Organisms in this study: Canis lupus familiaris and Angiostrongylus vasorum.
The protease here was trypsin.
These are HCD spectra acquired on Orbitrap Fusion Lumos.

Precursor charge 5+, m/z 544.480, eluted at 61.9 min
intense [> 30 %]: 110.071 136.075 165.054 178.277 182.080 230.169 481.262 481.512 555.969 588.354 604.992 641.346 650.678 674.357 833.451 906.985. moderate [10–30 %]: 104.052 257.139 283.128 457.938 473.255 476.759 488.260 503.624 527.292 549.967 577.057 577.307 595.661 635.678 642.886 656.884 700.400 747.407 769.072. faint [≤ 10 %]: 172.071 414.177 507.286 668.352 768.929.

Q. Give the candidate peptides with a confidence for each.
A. [TMT6plex]-LTSSEAK[TMT6plex]HSHEFHAINGMTY (confident)

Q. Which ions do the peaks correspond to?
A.
104.05	Imm-M
110.07	Imm-H
136.08	Imm-Y
172.07	int(NG)
182.08	y1
230.17	intact tag
283.13	y2
414.18	int(HEF)
555.97	b11(3+)
588.35	b7(2+)
604.99	b12(3+)
650.68	b13(3+)
656.88	b8(2+)
674.36	b14(3+)
700.40	b9(2+)
747.41	b5
768.93	b10(2+)
769.07	b17(3+)
833.45	b11(2+)
906.99	b12(2+)

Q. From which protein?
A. Coagulation factor V (F5, A0A8C0PAQ0, Canis lupus), residues 1927 to 1946; the same sequence is also encoded elsewhere (other genes: 1).

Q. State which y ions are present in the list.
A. y1 and y2.